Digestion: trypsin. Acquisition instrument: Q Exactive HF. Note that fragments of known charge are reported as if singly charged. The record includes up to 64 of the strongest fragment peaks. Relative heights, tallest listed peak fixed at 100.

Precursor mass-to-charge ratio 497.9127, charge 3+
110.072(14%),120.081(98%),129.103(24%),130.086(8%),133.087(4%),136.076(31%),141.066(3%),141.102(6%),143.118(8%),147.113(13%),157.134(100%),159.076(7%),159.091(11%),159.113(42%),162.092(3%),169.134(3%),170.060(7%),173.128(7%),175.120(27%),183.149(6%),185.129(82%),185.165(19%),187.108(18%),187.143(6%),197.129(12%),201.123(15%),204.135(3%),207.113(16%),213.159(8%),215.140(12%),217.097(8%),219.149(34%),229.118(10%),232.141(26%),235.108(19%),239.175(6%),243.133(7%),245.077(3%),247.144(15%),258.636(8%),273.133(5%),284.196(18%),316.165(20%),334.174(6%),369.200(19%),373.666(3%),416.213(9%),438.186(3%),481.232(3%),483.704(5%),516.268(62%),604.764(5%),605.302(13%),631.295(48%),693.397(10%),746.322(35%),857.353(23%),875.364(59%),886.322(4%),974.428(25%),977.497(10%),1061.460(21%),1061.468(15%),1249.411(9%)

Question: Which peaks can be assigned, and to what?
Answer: y1 = 175.12; y2 = 232.14; y3 = 369.20; y4 = 516.27; y4^2 = 258.64; y5 = 631.30; y6 = 746.32; y6^2 = 373.67; y7 = 875.36; y7^2 = 438.19; y8 = 974.43; y9 = 1061.47; y10^2 = 604.76; b2 = 185.13; b3 = 284.20; y7-18 = 857.35; a2 = 157.13; int(SV-28) = 159.11; int(LV-28) = 185.17; int(SV) = 187.11; int(VE-28) = 201.12; int(FS-28) = 207.11; int(LV) = 213.16; int(FS-18) = 217.10; int(VF-28) = 219.15; int(VE) = 229.12; int(FS) = 235.11; int(ED) = 245.08; int(VF) = 247.14; int(VFS-18) = 316.17; int(VFS) = 334.17; imm. H = 110.07; imm. F = 120.08

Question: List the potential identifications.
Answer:
1) ALVFSVEDN[+0.9840]FHGR (0.99)

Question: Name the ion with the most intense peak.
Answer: m/z 157.134: a2, the first 2 residues (AL), charge 1+, minus CO.

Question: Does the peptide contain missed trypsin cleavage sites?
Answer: No missed cleavages.